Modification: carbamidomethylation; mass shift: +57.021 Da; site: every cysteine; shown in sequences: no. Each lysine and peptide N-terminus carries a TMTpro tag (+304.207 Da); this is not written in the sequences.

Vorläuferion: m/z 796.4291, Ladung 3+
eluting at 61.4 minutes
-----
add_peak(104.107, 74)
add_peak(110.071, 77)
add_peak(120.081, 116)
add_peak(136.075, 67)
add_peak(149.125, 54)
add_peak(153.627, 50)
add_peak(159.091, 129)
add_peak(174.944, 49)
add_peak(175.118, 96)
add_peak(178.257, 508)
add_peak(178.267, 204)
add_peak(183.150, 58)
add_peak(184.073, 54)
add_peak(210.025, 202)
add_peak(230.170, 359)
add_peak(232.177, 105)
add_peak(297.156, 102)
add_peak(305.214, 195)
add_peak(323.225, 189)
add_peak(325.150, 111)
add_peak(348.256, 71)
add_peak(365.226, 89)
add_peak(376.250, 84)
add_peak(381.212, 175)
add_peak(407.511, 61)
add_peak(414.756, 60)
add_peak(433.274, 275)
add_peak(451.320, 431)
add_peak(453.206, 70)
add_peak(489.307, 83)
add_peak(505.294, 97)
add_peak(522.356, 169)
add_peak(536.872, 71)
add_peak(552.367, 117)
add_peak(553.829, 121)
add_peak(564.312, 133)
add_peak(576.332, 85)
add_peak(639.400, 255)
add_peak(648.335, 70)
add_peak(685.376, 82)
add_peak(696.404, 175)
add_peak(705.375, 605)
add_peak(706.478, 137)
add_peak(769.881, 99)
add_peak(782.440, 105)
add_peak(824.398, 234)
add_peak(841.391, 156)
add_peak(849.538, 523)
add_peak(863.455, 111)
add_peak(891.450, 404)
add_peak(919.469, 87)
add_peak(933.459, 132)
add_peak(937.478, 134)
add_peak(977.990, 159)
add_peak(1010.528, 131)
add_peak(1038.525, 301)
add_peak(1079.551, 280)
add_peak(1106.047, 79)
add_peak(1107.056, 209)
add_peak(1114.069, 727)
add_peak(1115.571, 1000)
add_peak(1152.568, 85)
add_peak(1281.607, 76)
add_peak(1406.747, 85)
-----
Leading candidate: QMMELSQEERDALAK - probable, 90%
PTMs: only the fixed ones
Formula: C88[13C]14H173N23[15N]4O33S2
Calculated monoisotopic mass: 2386.2482 Da
Explained intensity: 24%
Bonds covered: 10 of 14
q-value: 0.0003
Order not fixed by the main ion series: M3-E4, S6-Q7, R10-D11, A12-L13
Peak labels: y1 451.320, y2 522.356, y4 706.478, y6^2 489.307, y7^2 553.829, y11^2 782.440, y14^2 977.990, b1 433.274, b2 564.312, b4 824.398, b5 937.478, b7 1152.568, b8 1281.607, b11^2 841.391, b13^2 933.459, b5-H2O 919.469, cleaved tag 305.214

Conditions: Species sampled: Mus musculus. Experimental condition: material: heart. Digestion enzyme: trypsin. MS instrument: Orbitrap Fusion Lumos | fragmentation: HCD.